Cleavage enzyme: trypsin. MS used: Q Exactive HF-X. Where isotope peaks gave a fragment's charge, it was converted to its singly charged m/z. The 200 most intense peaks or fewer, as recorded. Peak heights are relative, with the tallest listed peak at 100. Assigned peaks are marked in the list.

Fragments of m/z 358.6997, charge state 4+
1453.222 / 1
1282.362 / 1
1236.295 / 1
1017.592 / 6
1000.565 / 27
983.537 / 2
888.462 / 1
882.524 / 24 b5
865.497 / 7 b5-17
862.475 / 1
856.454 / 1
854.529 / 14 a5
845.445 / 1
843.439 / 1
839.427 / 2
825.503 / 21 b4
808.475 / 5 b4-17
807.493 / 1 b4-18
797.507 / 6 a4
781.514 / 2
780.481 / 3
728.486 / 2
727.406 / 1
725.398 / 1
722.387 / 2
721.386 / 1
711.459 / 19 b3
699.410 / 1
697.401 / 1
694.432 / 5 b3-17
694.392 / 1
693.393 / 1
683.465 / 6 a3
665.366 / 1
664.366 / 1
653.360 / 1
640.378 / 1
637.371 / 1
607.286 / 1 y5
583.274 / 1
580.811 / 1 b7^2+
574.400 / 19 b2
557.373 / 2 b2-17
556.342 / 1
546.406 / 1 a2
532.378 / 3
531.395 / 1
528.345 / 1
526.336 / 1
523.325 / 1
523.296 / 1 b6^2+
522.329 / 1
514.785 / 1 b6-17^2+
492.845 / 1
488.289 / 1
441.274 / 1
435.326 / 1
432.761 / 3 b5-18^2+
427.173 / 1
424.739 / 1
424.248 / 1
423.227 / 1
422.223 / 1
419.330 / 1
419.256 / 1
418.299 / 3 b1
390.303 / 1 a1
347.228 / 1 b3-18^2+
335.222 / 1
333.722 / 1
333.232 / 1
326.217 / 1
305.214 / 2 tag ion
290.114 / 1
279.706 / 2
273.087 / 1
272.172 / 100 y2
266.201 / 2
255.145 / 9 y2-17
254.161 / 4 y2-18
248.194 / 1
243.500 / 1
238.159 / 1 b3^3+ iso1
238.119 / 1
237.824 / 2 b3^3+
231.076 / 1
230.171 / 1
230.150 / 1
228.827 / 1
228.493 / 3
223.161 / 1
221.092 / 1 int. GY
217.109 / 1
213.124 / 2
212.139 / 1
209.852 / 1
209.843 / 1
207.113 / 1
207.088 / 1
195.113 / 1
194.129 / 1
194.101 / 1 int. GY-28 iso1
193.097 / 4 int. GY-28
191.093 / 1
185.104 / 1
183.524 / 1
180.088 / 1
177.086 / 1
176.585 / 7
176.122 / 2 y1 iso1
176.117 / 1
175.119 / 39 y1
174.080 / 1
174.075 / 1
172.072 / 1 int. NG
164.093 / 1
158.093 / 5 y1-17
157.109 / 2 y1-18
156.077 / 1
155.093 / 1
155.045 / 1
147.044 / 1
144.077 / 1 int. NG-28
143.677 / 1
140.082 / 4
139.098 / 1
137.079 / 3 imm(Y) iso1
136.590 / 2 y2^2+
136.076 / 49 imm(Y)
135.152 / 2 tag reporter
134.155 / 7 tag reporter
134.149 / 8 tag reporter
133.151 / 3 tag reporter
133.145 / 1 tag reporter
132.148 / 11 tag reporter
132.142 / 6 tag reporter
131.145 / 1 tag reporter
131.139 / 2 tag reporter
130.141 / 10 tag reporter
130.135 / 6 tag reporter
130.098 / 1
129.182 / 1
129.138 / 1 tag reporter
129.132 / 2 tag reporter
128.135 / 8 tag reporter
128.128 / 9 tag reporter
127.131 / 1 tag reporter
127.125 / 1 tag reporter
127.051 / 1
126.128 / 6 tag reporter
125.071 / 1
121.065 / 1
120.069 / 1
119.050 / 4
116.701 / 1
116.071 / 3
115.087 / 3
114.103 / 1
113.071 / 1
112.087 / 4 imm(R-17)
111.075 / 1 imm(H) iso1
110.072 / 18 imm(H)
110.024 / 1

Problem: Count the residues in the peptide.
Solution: 9 residues.

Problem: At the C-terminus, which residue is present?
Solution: Arginine, i.e. R.

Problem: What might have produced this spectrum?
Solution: (tmtpro)-LRHNGYDPR
Confidence: very high
Other contenders: none found